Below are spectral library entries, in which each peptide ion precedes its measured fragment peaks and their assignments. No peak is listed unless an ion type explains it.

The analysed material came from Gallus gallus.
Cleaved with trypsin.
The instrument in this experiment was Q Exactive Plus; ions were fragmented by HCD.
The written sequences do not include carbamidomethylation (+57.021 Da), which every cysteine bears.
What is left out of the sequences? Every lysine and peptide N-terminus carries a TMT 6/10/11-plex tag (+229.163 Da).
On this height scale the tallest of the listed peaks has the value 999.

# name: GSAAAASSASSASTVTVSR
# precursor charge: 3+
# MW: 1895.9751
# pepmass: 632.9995
ProductMz	I(rel)	ion
1152.574	59	y12+
1065.551	89	y11+
994.516	476	y10+
990.503	38	b10+
907.482	309	y9+
832.435	97	b8+
820.451	283	y8+
814.423	180	b8-H2O+
749.414	474	y7+
745.401	159	b7+
731.402	40	y7-H2O+
727.393	178	b7-H2O+
662.386	187	y6+
658.371	363	b6+
587.334	999	b5+
561.336	158	y5+
559.338	67	a5+
516.297	536	b4+
462.266	179	y4+
445.258	104	b3+
361.217	52	y3+
262.151	99	y2+
246.108	38	internal ASS
245.124	63	y2-NH3+
228.098	156	internal ASS-H2O
201.123	40	internal TV
175.119	129	y1+
175.071	35	internal SS
159.076	88	internal SA
157.060	116	internal SS-H2O
147.076	33	internal SS-CO
141.066	36	internal SA-H2O
Assignment confidence: confident

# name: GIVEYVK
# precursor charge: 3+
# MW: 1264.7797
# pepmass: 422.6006
ProductMz	I(rel)	ion
791.454	88	b5+
763.453	42	a5+
749.439	21	y4-H2O+
638.409	127	y3+
628.386	593	b4+
600.394	116	a4+
499.343	379	b3+
475.344	371	y2+
400.275	447	b2+
376.275	999	y1+
372.280	191	a2+
359.247	32	y1-NH3+
287.191	137	b1+
259.197	21	a1+
230.170	337	cleaved tag
136.076	788	immonium Y
102.055	156	immonium E
Assignment confidence: confident